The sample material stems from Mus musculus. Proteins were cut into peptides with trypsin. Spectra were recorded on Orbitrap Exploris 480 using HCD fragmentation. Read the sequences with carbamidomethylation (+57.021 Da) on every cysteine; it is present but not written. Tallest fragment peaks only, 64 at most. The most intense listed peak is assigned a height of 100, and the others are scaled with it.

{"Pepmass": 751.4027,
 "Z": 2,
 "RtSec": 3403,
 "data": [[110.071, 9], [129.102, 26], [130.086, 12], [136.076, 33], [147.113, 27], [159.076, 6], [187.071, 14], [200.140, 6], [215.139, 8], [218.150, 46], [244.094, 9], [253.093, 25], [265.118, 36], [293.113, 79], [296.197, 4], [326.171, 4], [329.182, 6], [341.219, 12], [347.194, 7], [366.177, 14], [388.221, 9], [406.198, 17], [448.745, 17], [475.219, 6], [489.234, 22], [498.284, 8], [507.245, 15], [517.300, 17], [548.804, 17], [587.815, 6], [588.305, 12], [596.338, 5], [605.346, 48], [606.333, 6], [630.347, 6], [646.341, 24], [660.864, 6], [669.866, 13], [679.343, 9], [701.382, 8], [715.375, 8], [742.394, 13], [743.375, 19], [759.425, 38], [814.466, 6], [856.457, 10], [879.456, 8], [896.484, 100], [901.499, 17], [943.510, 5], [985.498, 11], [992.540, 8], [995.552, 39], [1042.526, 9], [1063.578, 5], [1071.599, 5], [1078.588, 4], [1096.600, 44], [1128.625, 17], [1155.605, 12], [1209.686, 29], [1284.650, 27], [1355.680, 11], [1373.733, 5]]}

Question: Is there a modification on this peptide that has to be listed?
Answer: No reportable modification.

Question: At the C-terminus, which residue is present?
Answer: Lysine [K].

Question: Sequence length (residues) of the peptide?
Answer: 13 residues.

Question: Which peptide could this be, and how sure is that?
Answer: YELTVHLEGLEAK 99%

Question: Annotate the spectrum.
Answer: 147.113 (y1), 218.150 (y2), 347.194 (y3), 517.300 (y5), 646.341 (y6), 759.425 (y7), 896.484 (y8), 448.745 (y8 2+), 995.552 (y9), 498.284 (y9 2+), 1096.600 (y10), 548.804 (y10 2+), 1209.686 (y11), 605.346 (y11 2+), 669.866 (y12 2+), 293.113 (b2), 406.198 (b3), 507.245 (b4), 743.375 (b6), 856.457 (b7), 985.498 (b8), 1042.526 (b9), 1155.605 (b10), 1284.650 (b11), 1355.680 (b12), 129.102 (y1-H2O), 130.086 (y1-NH3), 200.140 (y2-H2O), 329.182 (y3-H2O), 879.456 (y8-NH3), 1078.588 (y10-H2O), 596.338 (y11-H2O 2+), 660.864 (y12-H2O 2+), 489.234 (b4-H2O), 588.305 (b5-H2O), 265.118 (a2), 715.375 (a6), 742.394 (prec-H2O 2+), 215.139 (int. LT), 110.071 (H immonium), 136.076 (Y immonium)
Probable second peptide in the scan: DAGEGGLSLAIEGPSK [z=2] - 187.071 (b2), 244.094 (b3), 388.221 (y4), 630.347 (y6), 701.382 (y7), 814.466 (y8), 901.499 (y9), 1071.599 (y11), 1128.625 (y12)